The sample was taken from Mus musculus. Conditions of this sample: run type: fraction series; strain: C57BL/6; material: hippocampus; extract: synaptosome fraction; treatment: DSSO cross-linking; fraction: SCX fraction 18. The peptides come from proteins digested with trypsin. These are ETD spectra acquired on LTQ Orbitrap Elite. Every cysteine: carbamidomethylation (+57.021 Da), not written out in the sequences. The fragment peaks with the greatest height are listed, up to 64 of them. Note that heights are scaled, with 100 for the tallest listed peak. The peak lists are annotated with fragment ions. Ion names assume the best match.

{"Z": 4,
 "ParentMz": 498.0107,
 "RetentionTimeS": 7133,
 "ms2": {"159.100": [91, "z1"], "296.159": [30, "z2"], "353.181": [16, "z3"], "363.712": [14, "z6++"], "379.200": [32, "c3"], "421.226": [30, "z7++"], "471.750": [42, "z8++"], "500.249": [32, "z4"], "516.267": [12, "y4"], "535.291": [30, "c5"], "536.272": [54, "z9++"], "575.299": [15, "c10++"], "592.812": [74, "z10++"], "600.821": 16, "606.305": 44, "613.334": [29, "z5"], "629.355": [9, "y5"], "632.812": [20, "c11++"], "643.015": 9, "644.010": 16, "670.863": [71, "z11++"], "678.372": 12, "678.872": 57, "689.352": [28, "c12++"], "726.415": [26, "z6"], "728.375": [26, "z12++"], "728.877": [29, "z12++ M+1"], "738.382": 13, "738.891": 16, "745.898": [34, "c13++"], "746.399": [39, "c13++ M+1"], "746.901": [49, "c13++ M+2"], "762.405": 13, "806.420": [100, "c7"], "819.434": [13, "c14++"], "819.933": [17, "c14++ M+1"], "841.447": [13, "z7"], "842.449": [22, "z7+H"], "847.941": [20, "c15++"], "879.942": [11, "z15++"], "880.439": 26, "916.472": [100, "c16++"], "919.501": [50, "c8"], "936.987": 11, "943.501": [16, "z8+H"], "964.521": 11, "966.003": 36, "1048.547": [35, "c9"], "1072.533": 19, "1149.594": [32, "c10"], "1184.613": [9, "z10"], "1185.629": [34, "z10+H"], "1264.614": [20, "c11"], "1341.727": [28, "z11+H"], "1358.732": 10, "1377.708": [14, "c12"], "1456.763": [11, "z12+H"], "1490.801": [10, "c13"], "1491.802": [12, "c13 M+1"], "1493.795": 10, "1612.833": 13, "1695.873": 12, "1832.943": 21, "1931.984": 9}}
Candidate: TLM(ox)VGDRLETDILFGHR 99%
Modifications: oxidation on M3 | Formula: C86H141N25O27S | Cleavages seen: 14 of 16 | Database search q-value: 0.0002 | Neutral mass: 1988.014 Da | Order not shown by the fragments: T1-L2, V4-G5